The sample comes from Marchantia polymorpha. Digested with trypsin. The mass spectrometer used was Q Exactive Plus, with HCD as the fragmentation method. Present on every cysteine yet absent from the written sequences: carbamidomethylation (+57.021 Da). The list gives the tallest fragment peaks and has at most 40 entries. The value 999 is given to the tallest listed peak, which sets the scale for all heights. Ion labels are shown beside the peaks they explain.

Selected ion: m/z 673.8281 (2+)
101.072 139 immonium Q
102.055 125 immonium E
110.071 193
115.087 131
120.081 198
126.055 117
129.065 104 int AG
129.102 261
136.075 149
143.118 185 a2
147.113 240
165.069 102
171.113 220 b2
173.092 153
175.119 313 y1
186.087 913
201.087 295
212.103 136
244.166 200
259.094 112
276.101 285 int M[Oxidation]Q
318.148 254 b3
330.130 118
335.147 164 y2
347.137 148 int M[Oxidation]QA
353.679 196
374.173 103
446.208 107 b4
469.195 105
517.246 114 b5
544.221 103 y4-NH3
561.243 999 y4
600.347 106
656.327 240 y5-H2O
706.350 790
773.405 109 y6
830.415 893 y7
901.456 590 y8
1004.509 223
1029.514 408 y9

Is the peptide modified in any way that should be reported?
Yes. To report: oxidation on M3.

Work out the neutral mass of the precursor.
Taking the proton mass 1.00728 off the m/z and then multiplying by 2 gives 1345.642 Da.

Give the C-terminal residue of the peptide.
Arginine [R].

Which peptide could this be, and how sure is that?
1) AVM[Oxidation]QAGVIPECR | highly likely, 90%

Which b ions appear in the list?
b2, b3, b4 and b5.